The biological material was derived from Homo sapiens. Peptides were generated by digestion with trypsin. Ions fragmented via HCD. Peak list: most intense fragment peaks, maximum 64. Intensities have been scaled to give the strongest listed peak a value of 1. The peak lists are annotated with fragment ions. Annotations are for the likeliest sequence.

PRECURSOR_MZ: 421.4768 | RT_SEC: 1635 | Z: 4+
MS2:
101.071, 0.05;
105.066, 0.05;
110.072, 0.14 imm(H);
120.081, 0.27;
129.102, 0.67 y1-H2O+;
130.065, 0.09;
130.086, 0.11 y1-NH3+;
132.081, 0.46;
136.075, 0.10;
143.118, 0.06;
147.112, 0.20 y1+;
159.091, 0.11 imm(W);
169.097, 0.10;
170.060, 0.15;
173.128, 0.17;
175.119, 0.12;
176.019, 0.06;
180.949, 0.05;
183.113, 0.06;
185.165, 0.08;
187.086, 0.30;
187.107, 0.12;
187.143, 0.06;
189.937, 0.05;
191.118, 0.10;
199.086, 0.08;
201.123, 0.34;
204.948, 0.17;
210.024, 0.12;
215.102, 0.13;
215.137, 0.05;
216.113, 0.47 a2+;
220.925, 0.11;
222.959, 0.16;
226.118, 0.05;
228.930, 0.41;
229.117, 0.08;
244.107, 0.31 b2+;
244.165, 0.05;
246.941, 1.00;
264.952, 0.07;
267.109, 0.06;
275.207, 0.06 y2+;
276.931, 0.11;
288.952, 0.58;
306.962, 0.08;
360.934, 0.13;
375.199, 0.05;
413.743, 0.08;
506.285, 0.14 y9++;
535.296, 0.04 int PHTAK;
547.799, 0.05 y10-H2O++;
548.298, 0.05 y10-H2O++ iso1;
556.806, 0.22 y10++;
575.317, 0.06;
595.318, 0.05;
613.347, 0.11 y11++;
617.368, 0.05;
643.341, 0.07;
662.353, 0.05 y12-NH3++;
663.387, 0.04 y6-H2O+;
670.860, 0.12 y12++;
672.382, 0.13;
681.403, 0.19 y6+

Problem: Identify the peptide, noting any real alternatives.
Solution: GWVDLTSDKPHTAKK
Assignment confidence: 0.98

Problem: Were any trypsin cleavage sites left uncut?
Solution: It contains 1, located after K14.

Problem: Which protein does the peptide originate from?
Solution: Tetratricopeptide repeat protein 21A (TTC21A, Q8NDW8), residues 151 to 165.